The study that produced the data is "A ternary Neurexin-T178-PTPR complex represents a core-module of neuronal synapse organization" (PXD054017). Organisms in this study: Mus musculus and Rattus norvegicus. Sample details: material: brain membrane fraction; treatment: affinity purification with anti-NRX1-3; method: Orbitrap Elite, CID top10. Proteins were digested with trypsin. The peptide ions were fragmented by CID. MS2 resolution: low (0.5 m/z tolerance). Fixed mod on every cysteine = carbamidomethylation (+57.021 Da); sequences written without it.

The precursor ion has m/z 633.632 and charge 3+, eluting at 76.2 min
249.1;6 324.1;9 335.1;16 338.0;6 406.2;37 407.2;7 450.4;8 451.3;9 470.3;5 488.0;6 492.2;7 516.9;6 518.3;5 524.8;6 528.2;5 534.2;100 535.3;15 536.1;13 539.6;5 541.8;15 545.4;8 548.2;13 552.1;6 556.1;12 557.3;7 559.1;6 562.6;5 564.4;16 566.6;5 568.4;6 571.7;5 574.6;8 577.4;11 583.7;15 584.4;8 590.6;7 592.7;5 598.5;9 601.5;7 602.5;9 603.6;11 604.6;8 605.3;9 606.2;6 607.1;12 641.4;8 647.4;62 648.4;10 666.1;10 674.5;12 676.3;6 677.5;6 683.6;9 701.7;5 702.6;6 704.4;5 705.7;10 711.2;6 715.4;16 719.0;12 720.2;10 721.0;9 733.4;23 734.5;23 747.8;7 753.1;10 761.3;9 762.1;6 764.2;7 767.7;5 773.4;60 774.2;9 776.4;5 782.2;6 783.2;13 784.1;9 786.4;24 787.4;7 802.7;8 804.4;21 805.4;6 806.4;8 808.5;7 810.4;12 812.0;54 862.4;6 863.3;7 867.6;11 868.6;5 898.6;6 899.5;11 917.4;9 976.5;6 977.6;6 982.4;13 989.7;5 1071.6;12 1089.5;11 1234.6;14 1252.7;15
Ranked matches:
1) EFPS[Formyl]MLALDGYIQACR (confidence 80%)
2) none of these (confidence 20%)
Identified fragments: 335.1 y2, 406.2 y3, 534.2 y4, 647.4 y5, 324.1 y5^2, 810.4 y6, 982.4 y8, 548.2 y9^2, 583.7 y10^2, 812.0 y14^2, 733.4 b6, 804.4 b7, 917.4 b8, 516.9 b9^2, 1089.5 b10, 545.4 b10^2, 1252.7 b11, 683.6 b12^2, 783.2 b14^2, 715.4 b6-H2O, 786.4 b7-H2O, 1234.6 b11-H2O, 674.5 b12-H2O^2, 249.1 a2, 776.4 a7, 407.2 y3+i, 535.3 y4+i, 648.4 y5+i, 787.4 b7-H2O+i, 805.4 b7+i